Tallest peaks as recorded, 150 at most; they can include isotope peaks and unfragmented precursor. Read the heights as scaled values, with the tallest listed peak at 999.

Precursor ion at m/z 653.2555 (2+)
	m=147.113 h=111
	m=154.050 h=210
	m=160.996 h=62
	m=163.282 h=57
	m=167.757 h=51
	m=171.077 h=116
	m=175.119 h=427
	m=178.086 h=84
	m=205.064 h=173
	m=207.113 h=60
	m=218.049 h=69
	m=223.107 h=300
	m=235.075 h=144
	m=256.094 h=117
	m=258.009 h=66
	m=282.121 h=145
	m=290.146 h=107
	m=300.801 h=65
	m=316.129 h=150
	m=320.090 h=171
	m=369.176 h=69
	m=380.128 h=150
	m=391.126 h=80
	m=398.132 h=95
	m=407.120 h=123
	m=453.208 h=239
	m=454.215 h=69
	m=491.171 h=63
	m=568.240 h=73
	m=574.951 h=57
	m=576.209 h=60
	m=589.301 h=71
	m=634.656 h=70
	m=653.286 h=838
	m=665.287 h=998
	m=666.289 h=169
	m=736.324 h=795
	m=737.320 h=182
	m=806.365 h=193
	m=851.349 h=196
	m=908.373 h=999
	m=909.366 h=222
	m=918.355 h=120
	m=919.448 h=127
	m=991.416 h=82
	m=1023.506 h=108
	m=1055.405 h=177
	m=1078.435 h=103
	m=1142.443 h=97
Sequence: YSM[Oxidation]GDAPDYDR
Chance of being right: 0.99
Also possible: n/a
Mods: oxidation on M3
Share of listed intensity explained: 63%
Cleavages seen: 10 of 10
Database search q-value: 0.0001
Labelled peaks: 908.373 = y8, 665.287 = y5, 736.324 = y6, 175.119 = y1, 223.107 = a2, 453.208 = y3, 851.349 = y7, 737.320 = y6 13C, 1055.405 = y9, 205.064 = internal M[Oxidation]G, 320.090 = internal M[Oxidation]GD, 666.289 = y5 13C, 380.128 = b3-18, 235.075 = internal SM[Oxidation], 407.120 = internal SM[Oxidation]GD, 290.146 = y2, 1078.435 = y10-64, 1142.443 = y10, 398.132 = b3, 391.126 = internal M[Oxidation]GDA, 568.240 = y4, 454.215 = y3 13C

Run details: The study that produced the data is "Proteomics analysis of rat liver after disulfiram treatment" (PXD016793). Taxon: Rattus norvegicus. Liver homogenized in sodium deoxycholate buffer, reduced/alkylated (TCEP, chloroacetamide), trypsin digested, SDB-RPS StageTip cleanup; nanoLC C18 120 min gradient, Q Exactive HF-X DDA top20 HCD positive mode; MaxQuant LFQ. Conditions of this sample: strain: Sprague-Dawley; material: liver; treatment: disulfiram; dose: 100 mg/kg body weight; medium: standard diet; time: 12 weeks. The proteins underwent trypsin digestion. Fragment ions were generated by HCD.